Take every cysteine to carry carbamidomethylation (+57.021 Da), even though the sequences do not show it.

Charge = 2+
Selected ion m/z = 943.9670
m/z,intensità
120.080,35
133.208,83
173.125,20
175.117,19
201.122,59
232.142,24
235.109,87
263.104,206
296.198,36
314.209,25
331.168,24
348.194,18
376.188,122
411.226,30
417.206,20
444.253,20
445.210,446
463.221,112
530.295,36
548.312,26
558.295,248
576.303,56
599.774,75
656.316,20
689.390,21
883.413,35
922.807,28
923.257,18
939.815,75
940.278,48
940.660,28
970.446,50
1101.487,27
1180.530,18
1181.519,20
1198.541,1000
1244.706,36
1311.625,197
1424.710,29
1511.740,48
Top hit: DFISIIPMSGCFSSIGR
How sure: near certain, 99%
Alternatives: none in contention
Theoretical neutral mass: 1885.9066 Da
Precursor error: +6.8 ppm
Explained intensity: 85%
Bonds covered: 10 of 16
Explained peaks: 120.080 is immonium F, 175.117 is y1, 232.142 is y2, 235.109 is a2, 263.104 is b2, 296.198 is int ISI-H2O, 314.209 is int ISI, 348.194 is a3, 376.188 is b3, 445.210 is b4-H2O, 463.221 is b4, 548.312 is a5, 558.295 is b5-H2O, 576.303 is b5, 599.774 is y11 2+, 656.316 is y12 2+, 689.390 is b6, 883.413 is y8, 970.446 is y9, 1101.487 is y10, 1180.530 is y11-H2O, 1181.519 is y11-NH3, 1198.541 is y11, 1311.625 is y12, 1424.710 is y13, 1511.740 is y14

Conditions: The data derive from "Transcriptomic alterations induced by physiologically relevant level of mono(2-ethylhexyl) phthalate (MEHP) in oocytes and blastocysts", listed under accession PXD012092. Source species: Bos taurus. Pooled oocytes lysed in 8 M urea, reduced, alkylated, trypsin digested, desalted on Oasis HLB; nanoAcquity UPLC with a T3 HSS C18 column and a 155 min gradient; Q Exactive HF, DDA Top20. Conditions of this sample: material: in vitro matured oocytes (pool of 200). The sample was digested using trypsin.